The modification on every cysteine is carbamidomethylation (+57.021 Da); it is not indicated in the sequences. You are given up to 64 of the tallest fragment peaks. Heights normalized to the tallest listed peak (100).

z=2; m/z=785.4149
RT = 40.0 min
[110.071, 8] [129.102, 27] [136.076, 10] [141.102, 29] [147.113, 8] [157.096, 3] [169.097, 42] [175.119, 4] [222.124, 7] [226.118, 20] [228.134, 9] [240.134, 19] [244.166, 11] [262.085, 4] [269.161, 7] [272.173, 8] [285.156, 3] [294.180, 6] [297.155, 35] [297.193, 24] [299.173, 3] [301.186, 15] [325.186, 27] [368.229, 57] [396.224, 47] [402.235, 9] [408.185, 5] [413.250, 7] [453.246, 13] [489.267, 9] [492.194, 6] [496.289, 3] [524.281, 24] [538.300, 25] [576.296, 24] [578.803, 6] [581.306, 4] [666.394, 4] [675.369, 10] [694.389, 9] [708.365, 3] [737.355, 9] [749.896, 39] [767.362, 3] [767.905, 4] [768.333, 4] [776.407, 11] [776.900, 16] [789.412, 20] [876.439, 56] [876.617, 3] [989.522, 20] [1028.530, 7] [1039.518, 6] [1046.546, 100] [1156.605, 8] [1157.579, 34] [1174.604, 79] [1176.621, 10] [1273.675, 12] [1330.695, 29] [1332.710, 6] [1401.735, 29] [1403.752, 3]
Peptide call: APAGVQGLSNVSSTGPK
Match probability: 99%
Elemental formula: C66H112N20O24 | Precursor mass error: -0.4 ppm | Explained intensity: 86% | Bond coverage: 16 of 16 | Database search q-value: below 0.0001 | Source protein: SWI/SNF complex subunit SMARCC2 (A0A7M7H7W5) | Protein positions: 316-332 | Organism: Nasonia vitripennis
Fragment annotation: 129.102 = y1-H2O+ | 141.102 = a2+ | 147.113 = y1+ | 157.096 = internal GV | 169.097 = b2+ | 222.124 = b3-H2O+ | 226.118 = internal PAG | 228.134 = internal VQ | 240.134 = b3+ | 244.166 = y2+ | 269.161 = a4+ | 285.156 = internal GVQ | 297.155 = b4+ | 299.173 = internal QGL | 301.186 = y3+ | 325.186 = internal PAGV | 368.229 = a5+ | 396.224 = b5+ | 402.235 = y4+ | 453.246 = internal PAGVQ | 489.267 = y5+ | 496.289 = a6+ | 524.281 = b6+ | 576.296 = y6+ | 578.803 = y12-H2O++ | 581.306 = b7+ | 666.394 = a8+ | 675.369 = y7+ | 694.389 = b8+ | 749.896 = y16++ | 776.407 = prec-H2O++ | 776.900 = prec-NH3++ | 789.412 = y8+ | 876.439 = y9+ | 989.522 = y10+ | 1028.530 = y11-H2O+ | 1046.546 = y11+ | 1156.605 = y12-H2O+ | 1157.579 = y12-NH3+ | 1174.604 = y12+ | 1273.675 = y13+ | 1330.695 = y14+ | 1401.735 = y15+

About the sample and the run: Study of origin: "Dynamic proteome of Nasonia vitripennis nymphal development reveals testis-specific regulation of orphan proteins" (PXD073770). The biological source of the sample is Nasonia vitripennis. The peptides result from digestion with trypsin. Analysis was carried out on Q Exactive HF.